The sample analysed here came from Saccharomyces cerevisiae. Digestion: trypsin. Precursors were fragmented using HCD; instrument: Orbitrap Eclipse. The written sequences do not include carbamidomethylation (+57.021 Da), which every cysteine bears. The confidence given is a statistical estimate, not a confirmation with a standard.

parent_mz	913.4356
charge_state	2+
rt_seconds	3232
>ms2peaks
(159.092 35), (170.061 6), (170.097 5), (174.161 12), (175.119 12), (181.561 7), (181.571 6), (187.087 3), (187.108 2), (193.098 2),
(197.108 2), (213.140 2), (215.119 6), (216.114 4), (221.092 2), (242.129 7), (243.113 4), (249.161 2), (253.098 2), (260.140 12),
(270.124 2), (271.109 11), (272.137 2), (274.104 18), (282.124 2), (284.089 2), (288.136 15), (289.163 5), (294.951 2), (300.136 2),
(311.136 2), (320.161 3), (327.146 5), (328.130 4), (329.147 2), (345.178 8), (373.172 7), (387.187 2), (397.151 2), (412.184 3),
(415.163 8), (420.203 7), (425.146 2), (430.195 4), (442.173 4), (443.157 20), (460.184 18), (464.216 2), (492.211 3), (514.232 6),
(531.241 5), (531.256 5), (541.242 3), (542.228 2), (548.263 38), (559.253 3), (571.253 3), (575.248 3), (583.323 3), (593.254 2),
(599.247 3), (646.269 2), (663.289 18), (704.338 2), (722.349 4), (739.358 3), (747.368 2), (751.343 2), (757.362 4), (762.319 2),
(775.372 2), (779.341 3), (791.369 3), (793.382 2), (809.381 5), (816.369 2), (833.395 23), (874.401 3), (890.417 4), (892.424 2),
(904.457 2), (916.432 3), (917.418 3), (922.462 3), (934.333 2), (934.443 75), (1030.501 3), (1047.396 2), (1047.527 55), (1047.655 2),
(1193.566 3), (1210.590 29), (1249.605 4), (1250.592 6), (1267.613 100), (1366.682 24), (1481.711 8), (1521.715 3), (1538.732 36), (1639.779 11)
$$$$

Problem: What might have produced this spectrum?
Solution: WTGDVGYITK(ac)DQMNR
Est. probability: 0.99

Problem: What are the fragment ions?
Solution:
1267.613  y10
934.443  y7
1047.527  y8
548.263  y4
1538.732  y13
159.092  W immonium
1210.590  y9
1366.682  y11
833.395  y6
663.289  y5
460.184  b4
274.104  int(TGD)
288.136  b2
175.119  y1
260.140  a2
1639.779  y14
1481.711  y12
373.172  int(TGDV)
420.203  y3
1250.592  y10-NH3
289.163  y2
531.256  a5
327.146  b3-H2O
531.241  y4-NH3
442.173  b4-H2O
1249.605  y10-H2O
779.341  b7
559.253  b5
1030.501  y8-NH3
1193.566  y9-NH3
917.418  y7-NH3
916.432  y7-H2O
320.161  int(VGY)
1521.715  y13-NH3
541.242  b5-H2O
892.424  b8
272.137  y2-NH3
387.187  int(TK(ac)D)
270.124  b2-H2O
329.147  int(GDVG)
816.369  y6-NH3
751.343  a7
221.092  int(GY)
193.098  int(GY-CO)
646.269  y5-NH3

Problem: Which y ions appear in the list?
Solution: y1, y2, y3, y4, y5, y6, y7, y8, y9, y10, y11, y12, y13 and y14.

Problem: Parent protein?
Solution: Plasma membrane-associated coenzyme Q6 reductase PGA3 (PGA3, Q12746), residues 250 to 264.

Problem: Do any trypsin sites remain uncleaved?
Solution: Missed sites: 0.

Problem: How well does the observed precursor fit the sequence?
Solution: m/z (calc) = 913.4305; error = +5.6 ppm.